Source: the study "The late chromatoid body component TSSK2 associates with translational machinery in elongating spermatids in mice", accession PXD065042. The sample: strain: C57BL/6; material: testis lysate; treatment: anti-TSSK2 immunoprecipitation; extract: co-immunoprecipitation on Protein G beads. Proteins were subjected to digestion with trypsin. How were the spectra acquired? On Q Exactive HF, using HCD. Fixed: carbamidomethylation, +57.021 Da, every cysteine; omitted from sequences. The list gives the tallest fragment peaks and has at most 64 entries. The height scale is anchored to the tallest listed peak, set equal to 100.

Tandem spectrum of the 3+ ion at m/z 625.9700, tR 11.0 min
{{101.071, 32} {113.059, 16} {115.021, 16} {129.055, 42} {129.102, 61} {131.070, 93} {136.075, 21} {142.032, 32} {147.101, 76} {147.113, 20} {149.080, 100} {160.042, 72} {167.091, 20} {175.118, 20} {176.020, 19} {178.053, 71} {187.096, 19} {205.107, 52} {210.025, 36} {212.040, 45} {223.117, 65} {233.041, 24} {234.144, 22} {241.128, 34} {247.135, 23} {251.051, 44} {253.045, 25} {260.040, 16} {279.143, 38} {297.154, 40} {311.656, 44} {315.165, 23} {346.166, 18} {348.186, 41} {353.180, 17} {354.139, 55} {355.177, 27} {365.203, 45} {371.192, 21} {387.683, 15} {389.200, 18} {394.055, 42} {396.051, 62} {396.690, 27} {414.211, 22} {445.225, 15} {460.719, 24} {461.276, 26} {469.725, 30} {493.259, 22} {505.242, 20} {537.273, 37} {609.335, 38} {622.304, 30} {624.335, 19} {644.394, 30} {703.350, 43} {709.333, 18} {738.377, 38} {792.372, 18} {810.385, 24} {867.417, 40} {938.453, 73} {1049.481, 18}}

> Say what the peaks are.
147.11 [y1] | 234.14 [y2] | 348.19 [y3] | 461.28 [y4] | 624.34 [y5] | 738.38 [y6] | 867.42 [y7] | 365.20 [b3] | 493.26 [b4] | 247.14 [b4(2+)] | 622.30 [b5] | 311.66 [b5(2+)] | 709.33 [b6] | 355.18 [b6(2+)] | 810.39 [b7] | 938.45 [b8] | 469.73 [b8(2+)] | 505.24 [b9(2+)] | 129.10 [y1-18] | 1049.48 [y9-17] | 346.17 [b6-18(2+)] | 792.37 [b7-18] | 396.69 [b7-18(2+)] | 460.72 [b8-18(2+)] | 297.15 [int. LNS-18] | 315.17 [int. LNS] | 101.07 [Imm-Q] | 136.08 [Imm-Y]

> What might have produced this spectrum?
  RAHQESTQAENYLNSK 0.99

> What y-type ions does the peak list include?
y1, y2, y3, y4, y5, y6 and y7.